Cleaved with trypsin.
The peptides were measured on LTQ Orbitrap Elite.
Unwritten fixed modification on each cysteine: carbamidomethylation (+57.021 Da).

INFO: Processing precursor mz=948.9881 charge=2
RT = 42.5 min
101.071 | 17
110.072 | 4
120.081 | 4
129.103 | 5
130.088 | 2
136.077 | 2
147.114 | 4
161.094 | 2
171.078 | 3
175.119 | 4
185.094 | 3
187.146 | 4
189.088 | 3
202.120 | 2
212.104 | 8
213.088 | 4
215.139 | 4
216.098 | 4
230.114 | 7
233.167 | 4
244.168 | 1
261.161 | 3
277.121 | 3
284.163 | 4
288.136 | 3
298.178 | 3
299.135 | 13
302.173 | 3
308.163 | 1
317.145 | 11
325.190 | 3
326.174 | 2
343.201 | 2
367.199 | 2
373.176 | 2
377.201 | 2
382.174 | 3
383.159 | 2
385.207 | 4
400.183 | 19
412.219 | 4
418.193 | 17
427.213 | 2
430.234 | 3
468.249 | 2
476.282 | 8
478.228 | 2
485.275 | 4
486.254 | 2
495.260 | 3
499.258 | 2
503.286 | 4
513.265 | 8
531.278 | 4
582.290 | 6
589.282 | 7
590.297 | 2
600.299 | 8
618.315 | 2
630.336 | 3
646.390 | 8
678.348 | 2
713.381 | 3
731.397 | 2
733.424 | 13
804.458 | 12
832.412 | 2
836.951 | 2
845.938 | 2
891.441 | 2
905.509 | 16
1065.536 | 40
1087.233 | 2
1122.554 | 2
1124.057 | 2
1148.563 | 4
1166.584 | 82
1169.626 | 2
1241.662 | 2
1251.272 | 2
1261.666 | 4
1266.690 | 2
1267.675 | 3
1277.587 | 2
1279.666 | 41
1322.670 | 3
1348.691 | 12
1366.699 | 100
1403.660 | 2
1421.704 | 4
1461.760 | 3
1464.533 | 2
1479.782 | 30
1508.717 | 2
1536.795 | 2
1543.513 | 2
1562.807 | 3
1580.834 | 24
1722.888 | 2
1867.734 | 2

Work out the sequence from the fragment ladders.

For the precursor at m/z 948.9881 in charge state 2+, the neutral mass is 1895.962 Da.

From a start of water plus a proton (19.018), the y ions read from the C-terminal end:
y1 175.119: +156.101 = R
y? 476.282: +301.163 = residues not identified by this step
y? 646.390: +170.108 = maybe A + V, or G + L/I; order not shown
y? 733.424: +87.034 = S
y? 804.458: +71.034 = A
y? 905.509: +101.051 = T
y? 1065.536: +160.027 = C(+57.02)
y? 1166.584: +101.048 = T
y? 1279.666: +113.082 = L/I
y? 1366.699: +87.033 = S
y? 1479.782: +113.083 = L/I
y? 1580.834: +101.052 = T
What is left from the last y ion to MH+: 316.13 = maybe C(+57.02) + R; order not shown

The b ions, taken from the N-terminus, build up from a proton (1.007):
b2 189.088: +188.081 = maybe G + M, or S + T; order not shown
b3 317.145: +128.057 = Q
b4 418.193: +101.048 = T
b5 531.278: +113.085 = L/I
b6 618.315: +87.037 = S
b7 731.397: +113.082 = L/I
b? 1421.704: +690.307 = residues not identified by this step
b? 1508.717: +87.013 = S
From: last b ion; to: whole peptide (MH+ - H2O); difference: 370.24 = residues not identified by this step

Given the precursor mass, the b ion at 1508.717 and the y ion at 175.119 break bonds that are 214.14 apart: maybe L/I + T; order not shown

Together the steps give [188.081 Da]QTLSLTCTAS[170.108 Da]S[214.14 Da]R, with each open stretch written as its mass. Leu and Ile weigh the same, so both are written L.

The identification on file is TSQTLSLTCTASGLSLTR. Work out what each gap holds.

- TS: calculated 188.080, observed 188.081
- GL: calculated 170.106, observed 170.108
- LT: calculated 214.132, observed 214.14
The peptide's calculated mass is 1895.962 Da.

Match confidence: 99%
Annotation:
101.071	Q immonium
161.094	a(2)
171.078	b(2)-H2O
175.119	y(1)
187.146	internal-TL-CO
189.088	b(2)
202.120	internal-QT-CO
212.104	internal-QT-H2O
215.139	internal-TL
216.098	internal-SQ
230.114	internal-QT
284.163	internal-TLS-H2O
299.135	b(3)-H2O
302.173	internal-TLS
317.145	b(3)
325.190	internal-QTL-H2O
343.201	internal-QTL
400.183	b(4)-H2O
418.193	b(4)
430.234	internal-SQTL
476.282	y(4)
503.286	a(5)
513.265	b(5)-H2O
531.278	b(5)
600.299	b(6)-H2O
618.315	b(6)
646.390	y(6)
713.381	b(7)-H2O
731.397	b(7)
733.424	y(7)
804.458	y(8)
845.938	y(16)-H2O^2+
905.509	y(9)
1065.536	y(10)
1148.563	y(11)-H2O
1166.584	y(11)
1261.666	y(12)-H2O
1279.666	y(12)
1348.691	y(13)-H2O
1366.699	y(13)
1421.704	b(14)
1461.760	y(14)-H2O
1479.782	y(14)
1508.717	b(15)
1562.807	y(15)-H2O
1580.834	y(15)
1722.888	b(17)